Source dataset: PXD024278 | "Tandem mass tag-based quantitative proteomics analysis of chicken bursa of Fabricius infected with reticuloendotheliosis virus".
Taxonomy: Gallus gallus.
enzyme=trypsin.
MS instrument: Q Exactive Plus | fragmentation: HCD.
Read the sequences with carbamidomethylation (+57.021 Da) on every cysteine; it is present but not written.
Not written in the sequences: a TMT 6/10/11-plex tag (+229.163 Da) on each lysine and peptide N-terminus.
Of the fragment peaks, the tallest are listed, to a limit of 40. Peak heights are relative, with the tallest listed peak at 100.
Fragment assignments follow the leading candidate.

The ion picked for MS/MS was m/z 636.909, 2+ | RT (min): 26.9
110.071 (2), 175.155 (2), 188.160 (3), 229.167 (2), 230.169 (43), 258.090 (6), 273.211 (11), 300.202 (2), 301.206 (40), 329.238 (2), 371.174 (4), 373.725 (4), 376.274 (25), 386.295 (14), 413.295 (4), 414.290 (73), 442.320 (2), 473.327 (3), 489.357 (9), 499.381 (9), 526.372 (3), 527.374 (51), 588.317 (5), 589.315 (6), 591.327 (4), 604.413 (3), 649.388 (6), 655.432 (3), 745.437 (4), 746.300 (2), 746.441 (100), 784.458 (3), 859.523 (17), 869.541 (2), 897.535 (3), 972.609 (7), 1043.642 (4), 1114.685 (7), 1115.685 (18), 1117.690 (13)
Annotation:
y1 376.274
y2 489.357
y3 649.388
y4 746.441
y4 2+ 373.725
y5 859.523
y6 972.609
b1 301.206
b2 414.290
b3 527.374
b5 784.458
b6 897.535
a1 273.211
a2 386.295
a3 499.381
a6 869.541
internal PC 258.090
internal IPC 371.174
whole tag 230.169
Match: AIIPCIK [99%]
Mods: only the fixed ones
Explained intensity: 82%
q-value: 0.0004
Protein: Eukaryotic initiation factor 4A-II (EIF4A2, Q8JFP1)
Position in protein: 63-69
Organism: Gallus gallus
Order taken from the database: none